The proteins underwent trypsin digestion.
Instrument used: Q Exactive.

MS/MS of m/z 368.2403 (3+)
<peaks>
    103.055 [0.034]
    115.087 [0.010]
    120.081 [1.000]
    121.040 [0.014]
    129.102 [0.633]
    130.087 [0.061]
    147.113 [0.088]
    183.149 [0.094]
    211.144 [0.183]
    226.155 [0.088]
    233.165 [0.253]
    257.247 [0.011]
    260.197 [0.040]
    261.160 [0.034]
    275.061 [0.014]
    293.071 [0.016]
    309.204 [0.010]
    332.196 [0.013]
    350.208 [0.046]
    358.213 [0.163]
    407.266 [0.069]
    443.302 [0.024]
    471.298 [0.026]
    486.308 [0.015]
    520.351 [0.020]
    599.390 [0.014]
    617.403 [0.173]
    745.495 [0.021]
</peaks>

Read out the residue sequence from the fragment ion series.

The neutral mass of the precursor (m/z 368.2403, 3+) is 1101.699 Da.

Stepping through the y ions from the C-terminus, beginning from water plus a proton (19.018):
y1 147.113: +128.095 = K
y2 260.197: +113.084 = L/I
y3 407.266: +147.069 = F
y4 520.351: +113.085 = L/I
y5 617.403: +97.052 = P
y6 745.495: +128.092 = K
From: last y ion; to: whole peptide (MH+); difference: 357.21 = an unresolved gap

b ladder, read from the N-terminal end, beginning with a proton (1.007):
b2 261.160: +260.153 = a gap that fits F + L/I (order open)
b3 358.213: +97.053 = P
b4 486.308: +128.095 = K

The steps fix (260.153 Da)PKPLFLK, where a mass stands for residues that they leave open. Each L may be isoleucine.

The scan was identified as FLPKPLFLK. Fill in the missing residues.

- FL: calculated 260.152, observed 260.153
Calculated mass 1101.695 Da; observed 1101.699 Da.

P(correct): 99%
Matched peaks:
120.081 → F immonium
129.102 → y1-H2O
130.087 → y1-NH3
147.113 → y1
183.149 → int LP-CO
211.144 → int LP
226.155 → int PK
233.165 → a2
260.197 → y2
261.160 → b2
309.204 → y5²⁺
358.213 → b3
407.266 → y3
471.298 → int PLFL
486.308 → b4
520.351 → y4
617.403 → y5
745.495 → y6